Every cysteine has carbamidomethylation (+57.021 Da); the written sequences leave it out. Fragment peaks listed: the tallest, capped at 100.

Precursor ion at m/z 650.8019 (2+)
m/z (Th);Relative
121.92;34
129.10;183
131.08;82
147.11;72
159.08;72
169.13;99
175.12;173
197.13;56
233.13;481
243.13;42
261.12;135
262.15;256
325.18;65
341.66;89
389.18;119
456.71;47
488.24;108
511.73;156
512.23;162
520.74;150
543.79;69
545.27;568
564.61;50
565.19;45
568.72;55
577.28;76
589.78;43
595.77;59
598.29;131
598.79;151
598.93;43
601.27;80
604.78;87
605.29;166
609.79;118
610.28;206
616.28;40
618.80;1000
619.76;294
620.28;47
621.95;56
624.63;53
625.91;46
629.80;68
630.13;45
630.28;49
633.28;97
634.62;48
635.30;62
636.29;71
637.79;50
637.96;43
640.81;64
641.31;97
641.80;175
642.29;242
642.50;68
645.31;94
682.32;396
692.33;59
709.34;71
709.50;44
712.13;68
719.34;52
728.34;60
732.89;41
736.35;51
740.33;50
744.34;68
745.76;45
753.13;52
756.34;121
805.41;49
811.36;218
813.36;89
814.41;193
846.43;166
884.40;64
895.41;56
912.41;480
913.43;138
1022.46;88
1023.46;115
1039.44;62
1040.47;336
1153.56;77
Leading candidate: M[Oxidation]LQTEHGPESR, near certain, 99%
PTMs: oxidation on M1; Error: +1.2 ppm; Matched intensity: 51%; Cleavages seen: 9 of 10; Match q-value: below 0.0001; Measured neutral mass: 1299.589 Da
Marked peaks: 175.12 = y1; 197.13 = b2-64; 233.13 = a2; 261.12 = b2; 262.15 = y2; 325.18 = b3-64; 341.66 = y6^2+; 389.18 = b3; 456.71 = y8^2+; 488.24 = y4; 511.73 = y9-18^2+; 512.23 = y9-17^2+; 520.74 = y9^2+; 545.27 = y5; 577.28 = y10^2+; 618.80 = prec-64^2+; 682.32 = y6; 728.34 = a6; 756.34 = b6; 811.36 = y7; 912.41 = y8; 1022.46 = y9-18; 1039.44 = b9; 1040.47 = y9; 1153.56 = y10

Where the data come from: The material is from Caenorhabditis elegans. Protein digestion was performed with trypsin. Mass spectrometer Orbitrap Exploris 480, fragmentation HCD.